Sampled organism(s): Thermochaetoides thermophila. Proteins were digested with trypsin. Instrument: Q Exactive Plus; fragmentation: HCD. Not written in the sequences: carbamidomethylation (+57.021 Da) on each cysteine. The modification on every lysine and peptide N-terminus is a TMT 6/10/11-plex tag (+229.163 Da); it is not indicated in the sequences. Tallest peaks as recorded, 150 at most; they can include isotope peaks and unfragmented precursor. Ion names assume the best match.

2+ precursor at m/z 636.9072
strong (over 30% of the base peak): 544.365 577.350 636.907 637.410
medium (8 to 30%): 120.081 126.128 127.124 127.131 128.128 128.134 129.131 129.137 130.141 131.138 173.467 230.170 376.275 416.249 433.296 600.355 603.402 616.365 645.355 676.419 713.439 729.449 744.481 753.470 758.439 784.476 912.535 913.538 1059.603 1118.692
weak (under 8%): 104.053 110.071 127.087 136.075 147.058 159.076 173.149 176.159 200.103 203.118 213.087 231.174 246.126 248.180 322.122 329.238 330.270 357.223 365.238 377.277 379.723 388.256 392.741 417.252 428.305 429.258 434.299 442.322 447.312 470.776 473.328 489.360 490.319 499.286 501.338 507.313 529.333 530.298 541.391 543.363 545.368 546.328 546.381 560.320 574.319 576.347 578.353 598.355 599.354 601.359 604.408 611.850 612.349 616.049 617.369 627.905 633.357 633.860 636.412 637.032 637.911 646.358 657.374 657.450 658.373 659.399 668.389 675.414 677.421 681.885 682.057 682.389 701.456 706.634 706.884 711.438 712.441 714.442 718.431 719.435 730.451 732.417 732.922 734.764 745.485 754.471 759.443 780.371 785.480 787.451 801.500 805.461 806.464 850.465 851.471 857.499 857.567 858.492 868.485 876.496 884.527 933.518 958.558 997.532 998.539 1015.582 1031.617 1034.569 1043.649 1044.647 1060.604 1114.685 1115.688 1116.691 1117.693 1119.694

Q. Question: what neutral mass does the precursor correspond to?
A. It comes to 1271.800 Da, via (m/z − 1.00728) × 2.

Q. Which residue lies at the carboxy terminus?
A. Lysine, i.e. K.

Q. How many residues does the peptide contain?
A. It has 7 residues.

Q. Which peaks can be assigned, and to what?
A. y1 376.275, y2 447.312, y3 544.365, y4 657.450, y5 744.481, y6 857.567, b1 416.249, b2 529.333, b3 616.365, b4 729.449, b3-H2O 598.355, b4-H2O 711.438, a1 388.256, a2 501.338, a4 701.456, prec-H2O++ 627.905, prec++ 636.907, whole tag 230.170, tag reporter 126.128, tag reporter 127.124, tag reporter 127.131, tag reporter 128.128, tag reporter 128.134, tag reporter 129.131, tag reporter 129.137, tag reporter 130.141, tag reporter 131.138, whole tag isotope 231.174, y1 isotope 377.277, b1 isotope 417.252, y3 isotope 545.368, b3-H2O isotope 599.354, b3 isotope 617.369, prec++ isotope 637.410, prec++ 2nd isotope 637.911, b4-H2O isotope 712.441, b4 isotope 730.451, y5 isotope 745.485

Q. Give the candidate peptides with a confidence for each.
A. WLSIPAK [99%]

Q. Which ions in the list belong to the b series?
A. b1, b2, b3 and b4.

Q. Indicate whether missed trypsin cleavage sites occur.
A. Count: 0.

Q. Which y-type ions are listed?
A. y1, y2, y3, y4, y5 and y6.